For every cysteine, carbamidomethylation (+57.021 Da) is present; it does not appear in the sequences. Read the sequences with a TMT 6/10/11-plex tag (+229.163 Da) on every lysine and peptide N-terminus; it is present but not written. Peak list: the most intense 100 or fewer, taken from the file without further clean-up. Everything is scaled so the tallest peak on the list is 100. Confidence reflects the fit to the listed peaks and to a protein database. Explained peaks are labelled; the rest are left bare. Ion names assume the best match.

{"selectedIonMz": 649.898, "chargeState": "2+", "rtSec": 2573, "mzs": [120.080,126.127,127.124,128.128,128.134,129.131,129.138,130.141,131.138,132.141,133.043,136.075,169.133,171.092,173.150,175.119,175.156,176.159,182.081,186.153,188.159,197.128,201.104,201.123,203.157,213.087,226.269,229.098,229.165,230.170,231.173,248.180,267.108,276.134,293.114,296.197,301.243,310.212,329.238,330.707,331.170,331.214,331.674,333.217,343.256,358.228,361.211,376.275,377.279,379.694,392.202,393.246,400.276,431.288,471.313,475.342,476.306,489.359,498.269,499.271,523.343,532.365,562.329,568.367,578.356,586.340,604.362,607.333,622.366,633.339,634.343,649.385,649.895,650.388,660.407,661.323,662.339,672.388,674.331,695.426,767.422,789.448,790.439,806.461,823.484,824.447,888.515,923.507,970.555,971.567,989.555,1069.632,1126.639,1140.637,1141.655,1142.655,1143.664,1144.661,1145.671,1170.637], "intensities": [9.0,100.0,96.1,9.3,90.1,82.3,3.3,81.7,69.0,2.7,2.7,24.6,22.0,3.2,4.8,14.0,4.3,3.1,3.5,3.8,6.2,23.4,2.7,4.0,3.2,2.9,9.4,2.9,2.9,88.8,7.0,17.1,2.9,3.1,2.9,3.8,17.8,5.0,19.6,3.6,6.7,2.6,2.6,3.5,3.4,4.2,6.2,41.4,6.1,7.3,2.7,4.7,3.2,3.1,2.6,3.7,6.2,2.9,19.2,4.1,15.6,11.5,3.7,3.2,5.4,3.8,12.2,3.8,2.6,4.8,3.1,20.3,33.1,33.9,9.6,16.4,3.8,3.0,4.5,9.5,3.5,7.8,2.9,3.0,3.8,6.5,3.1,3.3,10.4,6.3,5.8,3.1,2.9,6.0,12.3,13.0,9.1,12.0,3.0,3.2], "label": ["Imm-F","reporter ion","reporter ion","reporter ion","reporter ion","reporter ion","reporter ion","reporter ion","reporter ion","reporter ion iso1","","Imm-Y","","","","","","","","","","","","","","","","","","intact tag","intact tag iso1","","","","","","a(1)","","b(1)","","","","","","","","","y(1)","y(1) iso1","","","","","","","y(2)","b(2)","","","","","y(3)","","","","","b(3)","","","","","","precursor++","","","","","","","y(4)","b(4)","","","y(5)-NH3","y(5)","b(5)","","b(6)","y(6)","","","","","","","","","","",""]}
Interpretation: VFQYGVK [high, 99%]
Elemental formula: C57[13C]8H101N11[15N]2O14 | Monoisotopic mass: 1297.7800 Da | Protein's organism: Homo sapiens | Stretches of unproven order: none

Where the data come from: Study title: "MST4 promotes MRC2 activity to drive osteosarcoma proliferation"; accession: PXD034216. The analysed material came from Homo sapiens. The sample: strain: SaOS-2; material: osteosarcoma cells; tmt mix: MST4 overexpression and empty vector control, three replicates each. Digestion enzyme: trypsin. Fragmentation by HCD; spectra measured on Orbitrap Fusion.